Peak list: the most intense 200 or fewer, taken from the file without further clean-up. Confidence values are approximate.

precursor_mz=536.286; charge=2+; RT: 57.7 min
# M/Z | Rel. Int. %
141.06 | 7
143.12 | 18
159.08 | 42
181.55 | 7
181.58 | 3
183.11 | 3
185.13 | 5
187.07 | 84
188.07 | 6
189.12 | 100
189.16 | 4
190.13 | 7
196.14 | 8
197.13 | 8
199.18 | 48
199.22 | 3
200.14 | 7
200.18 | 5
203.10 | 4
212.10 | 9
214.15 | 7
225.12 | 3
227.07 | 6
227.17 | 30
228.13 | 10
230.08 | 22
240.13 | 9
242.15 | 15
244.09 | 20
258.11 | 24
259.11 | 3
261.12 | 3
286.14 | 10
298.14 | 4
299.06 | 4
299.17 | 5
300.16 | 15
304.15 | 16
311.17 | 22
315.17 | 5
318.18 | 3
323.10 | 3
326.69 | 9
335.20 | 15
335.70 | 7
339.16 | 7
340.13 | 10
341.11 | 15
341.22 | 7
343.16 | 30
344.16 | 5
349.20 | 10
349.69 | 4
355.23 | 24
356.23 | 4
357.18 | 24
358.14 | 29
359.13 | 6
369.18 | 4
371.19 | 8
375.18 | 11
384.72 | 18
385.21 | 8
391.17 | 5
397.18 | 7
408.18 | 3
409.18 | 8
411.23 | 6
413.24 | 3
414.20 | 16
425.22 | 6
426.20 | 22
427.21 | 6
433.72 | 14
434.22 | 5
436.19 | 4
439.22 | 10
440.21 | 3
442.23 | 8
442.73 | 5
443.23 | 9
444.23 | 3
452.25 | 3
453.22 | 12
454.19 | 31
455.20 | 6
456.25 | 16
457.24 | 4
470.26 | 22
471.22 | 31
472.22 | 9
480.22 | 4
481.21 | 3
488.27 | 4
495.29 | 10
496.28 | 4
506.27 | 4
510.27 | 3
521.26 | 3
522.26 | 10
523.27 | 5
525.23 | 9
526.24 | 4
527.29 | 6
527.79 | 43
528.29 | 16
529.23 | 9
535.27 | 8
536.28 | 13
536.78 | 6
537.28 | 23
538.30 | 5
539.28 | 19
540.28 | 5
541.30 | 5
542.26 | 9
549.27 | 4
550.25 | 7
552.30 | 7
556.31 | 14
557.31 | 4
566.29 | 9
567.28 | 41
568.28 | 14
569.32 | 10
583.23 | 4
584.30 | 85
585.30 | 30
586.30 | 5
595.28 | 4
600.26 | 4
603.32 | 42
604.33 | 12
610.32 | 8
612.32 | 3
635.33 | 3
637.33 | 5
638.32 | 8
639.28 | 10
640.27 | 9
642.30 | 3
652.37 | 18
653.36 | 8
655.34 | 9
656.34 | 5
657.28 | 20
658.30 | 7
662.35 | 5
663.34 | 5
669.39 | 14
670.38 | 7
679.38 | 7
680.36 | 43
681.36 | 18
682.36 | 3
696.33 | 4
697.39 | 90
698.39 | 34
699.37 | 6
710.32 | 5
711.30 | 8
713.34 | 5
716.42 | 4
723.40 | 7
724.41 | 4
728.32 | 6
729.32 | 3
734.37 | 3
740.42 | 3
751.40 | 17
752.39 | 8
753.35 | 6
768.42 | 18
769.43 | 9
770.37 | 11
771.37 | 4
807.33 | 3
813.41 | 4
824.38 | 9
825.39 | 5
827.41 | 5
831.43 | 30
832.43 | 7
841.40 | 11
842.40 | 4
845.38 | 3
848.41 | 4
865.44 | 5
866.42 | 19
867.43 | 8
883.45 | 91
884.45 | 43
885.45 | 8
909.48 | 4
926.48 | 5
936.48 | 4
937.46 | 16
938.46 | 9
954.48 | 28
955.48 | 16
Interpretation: LLQDNIADAV
Certainty: confident
Mods: none; Elemental formula: C46H78N12O17; Matched intensity: 54%; Bond coverage: 8 of 9; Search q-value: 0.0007; Order not shown by the fragments: none
Peak assignments: AD-CO internal 159.08; IA internal 185.13; AD internal 187.07; AD internal iso1 188.07; y2 189.12; y2 iso1 190.13; a2 199.18; NI-CO internal 200.14; a2 iso1 200.18; LQ-CO internal 214.15; b2 227.17; NI internal 228.13; DN internal 230.08; LQ internal 242.15; QD internal 244.09; ADA internal 258.11; ADA internal iso1 259.11; y3-H2O 286.14; NIA internal 299.17; IAD internal 300.16; y3 304.15; DNI internal 343.16; b3 355.23; b3 iso1 356.23; y4-H2O 357.18; QDN internal 358.14; IADA internal 371.19; y4 375.18; DNIA internal 414.20; b4-H2O 452.25; b4 470.26; y5 488.27; a5 556.31; a5 iso1 557.31; b5-H2O 566.29; b5-NH3 567.28; b5-NH3 iso1 568.28; b5 584.30; b5 iso1 585.30; b5 iso2 586.30; a6 669.39; b6-NH3 680.36; b6-NH3 iso1 681.36; b6 697.39; b6 iso1 698.39; a7 740.42; b7-NH3 751.40; b7-NH3 iso1 752.39; b7 768.42; b7 iso1 769.43; b8-H2O 865.44; b8-NH3 866.42; b8-NH3 iso1 867.43; b8 883.45; b8 iso1 884.45; b8 iso2 885.45; b9-H2O 936.48; b9-NH3 937.46; b9-NH3 iso1 938.46; b9 954.48; b9 iso1 955.48

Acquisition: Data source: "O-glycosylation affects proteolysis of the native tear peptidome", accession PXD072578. The origin of the sample is Homo sapiens. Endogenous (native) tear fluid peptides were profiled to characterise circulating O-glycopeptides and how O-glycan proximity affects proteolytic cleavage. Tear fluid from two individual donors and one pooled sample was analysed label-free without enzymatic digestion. Tear proteins reduced (DTT) and alkylated (IAA), passed through 10 kDa filter; filtrate peptides desalted on Strata-X SPE; nanoLC on Ultimate3000 with Orbitrap Eclipse, HCD-product-dependent ETD/EThcD; Byonic search. The sample: material: tear fluid; extract: endogenous peptides (10 kDa filtrate). Which protease was used? None; the peptides were measured undigested. The peptide ions were fragmented by HCD; the mass spectrometer was Orbitrap Eclipse.